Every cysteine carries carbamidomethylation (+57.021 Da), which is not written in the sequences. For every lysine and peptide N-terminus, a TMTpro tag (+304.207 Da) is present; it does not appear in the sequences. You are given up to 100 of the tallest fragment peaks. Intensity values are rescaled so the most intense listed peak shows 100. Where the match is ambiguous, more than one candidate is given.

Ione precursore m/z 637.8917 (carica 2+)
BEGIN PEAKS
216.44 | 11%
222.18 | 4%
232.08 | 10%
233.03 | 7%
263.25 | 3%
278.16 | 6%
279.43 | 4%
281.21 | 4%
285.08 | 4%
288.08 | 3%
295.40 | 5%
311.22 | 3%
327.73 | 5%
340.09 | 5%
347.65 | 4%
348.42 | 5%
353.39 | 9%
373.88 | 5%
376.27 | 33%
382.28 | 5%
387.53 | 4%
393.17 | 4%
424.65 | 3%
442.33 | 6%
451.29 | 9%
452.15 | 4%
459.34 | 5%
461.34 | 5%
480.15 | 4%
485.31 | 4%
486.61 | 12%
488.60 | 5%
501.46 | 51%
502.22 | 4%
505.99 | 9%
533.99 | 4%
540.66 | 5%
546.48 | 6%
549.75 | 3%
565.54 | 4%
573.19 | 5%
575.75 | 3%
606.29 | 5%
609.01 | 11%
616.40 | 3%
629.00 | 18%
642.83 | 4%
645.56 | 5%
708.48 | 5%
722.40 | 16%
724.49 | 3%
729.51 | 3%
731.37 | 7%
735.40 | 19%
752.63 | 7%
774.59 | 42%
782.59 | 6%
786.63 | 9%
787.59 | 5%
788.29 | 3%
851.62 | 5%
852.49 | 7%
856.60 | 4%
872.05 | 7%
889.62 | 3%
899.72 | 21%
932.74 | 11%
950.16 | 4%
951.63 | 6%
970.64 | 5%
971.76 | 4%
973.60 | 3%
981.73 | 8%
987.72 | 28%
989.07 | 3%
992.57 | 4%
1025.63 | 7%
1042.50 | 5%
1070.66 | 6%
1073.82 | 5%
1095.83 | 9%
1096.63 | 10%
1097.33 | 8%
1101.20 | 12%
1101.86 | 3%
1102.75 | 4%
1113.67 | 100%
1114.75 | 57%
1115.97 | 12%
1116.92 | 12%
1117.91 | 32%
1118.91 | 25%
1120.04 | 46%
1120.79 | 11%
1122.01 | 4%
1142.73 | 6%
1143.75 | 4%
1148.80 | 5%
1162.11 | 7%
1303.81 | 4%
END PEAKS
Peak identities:
387.53,y3 +VLR
501.46,y4 +N
616.40,y5 +D
729.51,y6 +I
786.63,y7 +G
899.72,y8 +L
376.27,b1 +A
546.48,b3 +LG
774.59,b5 +ID
987.72,b7 +NV
970.64,b7-NH3
348.42,a1
629.00,parent-H2O^2
787.59,y7 13C
971.76,b7-NH3 13C
Sequence: ALGIDNVLR [0.98]
Mods: only the fixed ones; Backbone bonds with an ion: 7 of 8; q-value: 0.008; Source protein: Probable ATP-dependent RNA helicase DHX35 (DHX35, Q9H5Z1); Organism: Homo sapiens; Order taken from the database: L8-R9

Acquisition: Taxon: Homo sapiens. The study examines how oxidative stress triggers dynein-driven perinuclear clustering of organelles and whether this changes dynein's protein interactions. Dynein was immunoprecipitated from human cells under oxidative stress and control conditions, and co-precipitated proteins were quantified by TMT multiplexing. The proteins had been digested by trypsin. Acquisition details: instrument Orbitrap Eclipse, fragmentation HCD. Fragment m/z values are accurate only to about 0.5.